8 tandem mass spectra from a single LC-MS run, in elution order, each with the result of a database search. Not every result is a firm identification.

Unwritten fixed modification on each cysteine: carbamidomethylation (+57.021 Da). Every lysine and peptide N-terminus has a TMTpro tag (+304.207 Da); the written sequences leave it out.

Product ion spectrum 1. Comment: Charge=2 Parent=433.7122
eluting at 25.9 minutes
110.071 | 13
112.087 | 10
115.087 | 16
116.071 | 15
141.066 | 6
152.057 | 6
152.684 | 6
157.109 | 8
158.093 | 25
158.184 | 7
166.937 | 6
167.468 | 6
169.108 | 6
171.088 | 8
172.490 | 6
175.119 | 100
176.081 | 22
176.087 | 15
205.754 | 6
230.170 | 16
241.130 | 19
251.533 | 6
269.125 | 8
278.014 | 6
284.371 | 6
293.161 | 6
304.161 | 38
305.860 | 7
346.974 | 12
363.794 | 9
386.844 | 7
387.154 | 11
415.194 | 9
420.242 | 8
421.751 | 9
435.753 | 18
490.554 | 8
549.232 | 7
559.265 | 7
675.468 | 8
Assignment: no reliable match

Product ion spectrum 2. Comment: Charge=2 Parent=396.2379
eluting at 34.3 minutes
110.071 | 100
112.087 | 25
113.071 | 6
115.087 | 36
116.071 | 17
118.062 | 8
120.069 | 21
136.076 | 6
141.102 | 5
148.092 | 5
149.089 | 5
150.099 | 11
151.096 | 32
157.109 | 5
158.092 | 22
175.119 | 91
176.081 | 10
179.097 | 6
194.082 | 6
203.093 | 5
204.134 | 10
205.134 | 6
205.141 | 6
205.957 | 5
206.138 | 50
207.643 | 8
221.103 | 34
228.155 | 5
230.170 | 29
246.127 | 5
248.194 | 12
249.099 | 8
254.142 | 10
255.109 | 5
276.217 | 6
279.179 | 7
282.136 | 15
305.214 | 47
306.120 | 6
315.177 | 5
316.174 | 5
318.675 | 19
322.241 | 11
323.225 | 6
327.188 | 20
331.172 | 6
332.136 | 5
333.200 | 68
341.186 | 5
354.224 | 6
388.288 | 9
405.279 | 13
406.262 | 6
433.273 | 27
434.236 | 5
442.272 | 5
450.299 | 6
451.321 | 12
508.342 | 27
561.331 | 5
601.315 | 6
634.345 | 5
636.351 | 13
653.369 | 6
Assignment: no confident match

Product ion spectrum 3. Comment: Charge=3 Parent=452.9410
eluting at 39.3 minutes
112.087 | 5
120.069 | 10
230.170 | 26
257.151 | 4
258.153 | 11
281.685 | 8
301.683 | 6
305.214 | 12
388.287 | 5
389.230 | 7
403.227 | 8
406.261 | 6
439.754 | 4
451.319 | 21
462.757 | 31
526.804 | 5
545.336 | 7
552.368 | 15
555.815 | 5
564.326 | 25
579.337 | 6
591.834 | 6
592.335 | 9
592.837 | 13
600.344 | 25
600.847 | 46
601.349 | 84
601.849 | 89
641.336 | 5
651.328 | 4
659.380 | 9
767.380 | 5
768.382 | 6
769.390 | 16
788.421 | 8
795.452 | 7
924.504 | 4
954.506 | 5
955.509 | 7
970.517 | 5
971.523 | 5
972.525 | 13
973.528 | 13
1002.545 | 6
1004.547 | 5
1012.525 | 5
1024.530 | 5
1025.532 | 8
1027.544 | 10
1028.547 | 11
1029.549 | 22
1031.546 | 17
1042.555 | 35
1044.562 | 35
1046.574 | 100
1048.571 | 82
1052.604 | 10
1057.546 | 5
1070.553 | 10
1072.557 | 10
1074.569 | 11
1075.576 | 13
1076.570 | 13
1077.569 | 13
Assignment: TRGGETK (tentative)
Assignments: 451.319 y1+, 552.368 y2+, 305.214 whole tag, 659.380 b4-NH3+, 788.421 b5-NH3+, 281.685 b2++, 403.227 b5++, 795.452 y5+, 545.336 b2-NH3+, 301.683 b3-NH3++, 406.261 b1+, 112.087 Imm-R-NH3

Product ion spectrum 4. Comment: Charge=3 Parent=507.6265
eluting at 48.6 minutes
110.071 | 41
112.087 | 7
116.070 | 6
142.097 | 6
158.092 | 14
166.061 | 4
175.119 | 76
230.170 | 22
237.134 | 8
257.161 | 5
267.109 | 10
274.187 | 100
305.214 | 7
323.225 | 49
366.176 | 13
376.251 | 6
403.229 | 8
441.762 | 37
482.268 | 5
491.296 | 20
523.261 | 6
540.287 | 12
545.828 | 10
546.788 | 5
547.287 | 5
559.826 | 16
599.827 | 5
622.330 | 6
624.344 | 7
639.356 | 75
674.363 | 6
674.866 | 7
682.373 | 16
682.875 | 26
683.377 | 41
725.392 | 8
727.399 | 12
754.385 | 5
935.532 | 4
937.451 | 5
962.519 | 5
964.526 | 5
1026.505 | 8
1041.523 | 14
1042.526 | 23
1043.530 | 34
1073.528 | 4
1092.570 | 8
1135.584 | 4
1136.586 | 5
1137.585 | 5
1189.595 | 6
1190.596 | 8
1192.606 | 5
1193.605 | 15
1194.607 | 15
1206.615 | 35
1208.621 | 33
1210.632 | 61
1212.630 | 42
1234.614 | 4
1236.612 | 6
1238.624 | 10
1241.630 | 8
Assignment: unidentified

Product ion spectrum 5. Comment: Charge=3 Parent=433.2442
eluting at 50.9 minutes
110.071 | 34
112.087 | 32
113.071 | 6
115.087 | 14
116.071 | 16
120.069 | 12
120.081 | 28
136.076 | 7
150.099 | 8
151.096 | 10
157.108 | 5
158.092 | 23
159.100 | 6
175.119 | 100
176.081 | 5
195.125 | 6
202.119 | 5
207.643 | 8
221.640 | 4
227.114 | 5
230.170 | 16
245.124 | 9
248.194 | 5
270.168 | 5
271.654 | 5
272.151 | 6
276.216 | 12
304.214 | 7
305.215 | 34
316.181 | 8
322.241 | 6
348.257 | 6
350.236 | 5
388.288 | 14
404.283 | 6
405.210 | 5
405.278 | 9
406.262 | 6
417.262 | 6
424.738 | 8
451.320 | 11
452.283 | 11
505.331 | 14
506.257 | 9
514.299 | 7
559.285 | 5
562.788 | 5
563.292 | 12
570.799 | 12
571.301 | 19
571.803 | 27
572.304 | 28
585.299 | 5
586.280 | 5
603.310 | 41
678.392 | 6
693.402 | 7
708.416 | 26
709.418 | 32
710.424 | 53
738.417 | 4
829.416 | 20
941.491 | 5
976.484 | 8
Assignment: FSRPTTER (good)
Organism: Homo sapiens; Residues the ladder does not order: S2-R3, T6-E7
Assignments: 175.119 y1+, 603.310 y5+, 305.215 whole tag, 112.087 Imm-R-NH3, 120.081 Imm-F, 158.092 y1-NH3+, 829.416 y7-NH3+, 452.283 b1+, 506.257 y4+, 678.392 b3-NH3+, 405.210 y3+, 157.108 y1-H2O+, 585.299 y5-H2O+, 586.280 y5-NH3+

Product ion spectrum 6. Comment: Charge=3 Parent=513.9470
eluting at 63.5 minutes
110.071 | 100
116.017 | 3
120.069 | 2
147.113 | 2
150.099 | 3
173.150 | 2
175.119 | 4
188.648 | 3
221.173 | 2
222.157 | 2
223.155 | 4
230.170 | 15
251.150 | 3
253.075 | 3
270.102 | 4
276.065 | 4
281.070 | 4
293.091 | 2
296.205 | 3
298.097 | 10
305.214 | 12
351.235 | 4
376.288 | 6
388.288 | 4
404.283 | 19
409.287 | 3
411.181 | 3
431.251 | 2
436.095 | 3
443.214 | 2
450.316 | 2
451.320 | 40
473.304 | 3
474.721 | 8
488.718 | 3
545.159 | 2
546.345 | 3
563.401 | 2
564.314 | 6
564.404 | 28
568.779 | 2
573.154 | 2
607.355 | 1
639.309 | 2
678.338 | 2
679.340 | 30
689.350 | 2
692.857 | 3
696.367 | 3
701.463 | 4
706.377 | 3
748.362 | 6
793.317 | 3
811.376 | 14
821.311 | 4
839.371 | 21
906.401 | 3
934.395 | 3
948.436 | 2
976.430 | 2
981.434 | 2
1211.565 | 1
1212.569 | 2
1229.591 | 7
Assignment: no confident match

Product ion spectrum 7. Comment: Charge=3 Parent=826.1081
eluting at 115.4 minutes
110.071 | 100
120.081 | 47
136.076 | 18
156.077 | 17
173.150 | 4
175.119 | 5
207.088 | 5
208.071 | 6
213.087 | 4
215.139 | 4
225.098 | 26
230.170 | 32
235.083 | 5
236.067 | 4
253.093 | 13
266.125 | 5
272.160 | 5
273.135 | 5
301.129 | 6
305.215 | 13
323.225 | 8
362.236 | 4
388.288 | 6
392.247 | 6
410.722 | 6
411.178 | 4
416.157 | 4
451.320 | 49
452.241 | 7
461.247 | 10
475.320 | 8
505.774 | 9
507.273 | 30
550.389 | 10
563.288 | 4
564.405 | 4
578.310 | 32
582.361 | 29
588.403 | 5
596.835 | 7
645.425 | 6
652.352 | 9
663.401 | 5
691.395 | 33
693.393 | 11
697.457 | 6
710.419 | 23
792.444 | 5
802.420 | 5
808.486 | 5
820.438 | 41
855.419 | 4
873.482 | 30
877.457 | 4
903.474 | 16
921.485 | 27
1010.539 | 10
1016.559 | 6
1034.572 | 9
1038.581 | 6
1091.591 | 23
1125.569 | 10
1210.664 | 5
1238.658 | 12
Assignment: unknown

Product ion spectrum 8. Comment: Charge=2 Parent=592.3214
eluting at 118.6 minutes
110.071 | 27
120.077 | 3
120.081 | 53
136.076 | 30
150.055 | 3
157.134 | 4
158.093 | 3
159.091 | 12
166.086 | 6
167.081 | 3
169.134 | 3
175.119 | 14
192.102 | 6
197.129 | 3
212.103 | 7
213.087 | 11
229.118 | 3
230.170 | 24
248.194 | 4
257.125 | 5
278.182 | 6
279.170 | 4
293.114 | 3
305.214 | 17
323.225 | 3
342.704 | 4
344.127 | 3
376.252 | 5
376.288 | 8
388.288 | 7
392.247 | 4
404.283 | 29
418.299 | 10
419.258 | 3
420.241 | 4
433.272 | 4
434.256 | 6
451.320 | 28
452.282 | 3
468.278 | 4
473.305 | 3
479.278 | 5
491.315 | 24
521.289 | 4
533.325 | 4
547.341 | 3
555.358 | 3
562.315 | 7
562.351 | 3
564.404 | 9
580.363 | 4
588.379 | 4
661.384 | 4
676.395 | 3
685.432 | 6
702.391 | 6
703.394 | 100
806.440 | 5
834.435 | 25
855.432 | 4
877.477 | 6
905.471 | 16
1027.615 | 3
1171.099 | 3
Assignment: no confident match

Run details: organism=Homo sapiens. The protein sample was treated with trypsin for digestion. Note that the data were acquired on Orbitrap Exploris 480 with HCD fragmentation.